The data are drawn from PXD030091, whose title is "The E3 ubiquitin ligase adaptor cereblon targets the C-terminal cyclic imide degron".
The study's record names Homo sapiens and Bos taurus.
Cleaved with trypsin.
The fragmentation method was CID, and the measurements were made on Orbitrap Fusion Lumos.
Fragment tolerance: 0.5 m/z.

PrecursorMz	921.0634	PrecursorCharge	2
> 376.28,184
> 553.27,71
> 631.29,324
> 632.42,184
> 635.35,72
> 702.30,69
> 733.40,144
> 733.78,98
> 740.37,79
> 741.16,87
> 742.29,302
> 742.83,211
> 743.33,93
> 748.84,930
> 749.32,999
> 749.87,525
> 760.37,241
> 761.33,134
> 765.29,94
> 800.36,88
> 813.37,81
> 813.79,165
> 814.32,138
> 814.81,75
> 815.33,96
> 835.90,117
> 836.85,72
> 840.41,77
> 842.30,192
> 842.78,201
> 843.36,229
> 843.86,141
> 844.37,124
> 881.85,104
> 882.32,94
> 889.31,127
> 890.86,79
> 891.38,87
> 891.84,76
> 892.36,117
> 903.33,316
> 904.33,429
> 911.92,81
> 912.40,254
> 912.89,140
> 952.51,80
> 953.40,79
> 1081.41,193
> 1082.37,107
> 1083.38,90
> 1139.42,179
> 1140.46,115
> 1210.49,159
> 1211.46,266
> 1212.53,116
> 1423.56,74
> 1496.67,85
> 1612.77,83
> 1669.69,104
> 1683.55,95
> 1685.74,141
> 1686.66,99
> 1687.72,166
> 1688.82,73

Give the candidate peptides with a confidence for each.
(tmt)-DK(tmt)HIEEVRK(tmt)
Conf.: 98%
Could also be: none in contention

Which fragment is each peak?
749.32 is y8(2+); 631.29 is y3; 760.37 is y4; 1081.41 is b5; 376.28 is y1; 1139.42 is y7; 1210.49 is b6; 733.40 is b8(2+); 761.33 is y4 M+1; 889.31 is y5; 1140.46 is y7 M+1; 1082.37 is b5 M+1; 1496.67 is y8; 911.92 is prec-H2O(2+); 952.51 is b4; 702.30 is b2

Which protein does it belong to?
Stathmin (STMN1, P16949, Homo sapiens), residues 127 to 135 (not unique: other genes encoding it, 1).

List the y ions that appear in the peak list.
y1, y3, y4, y5, y7 and y8.

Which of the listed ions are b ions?
b2, b4, b5, b6 and b8.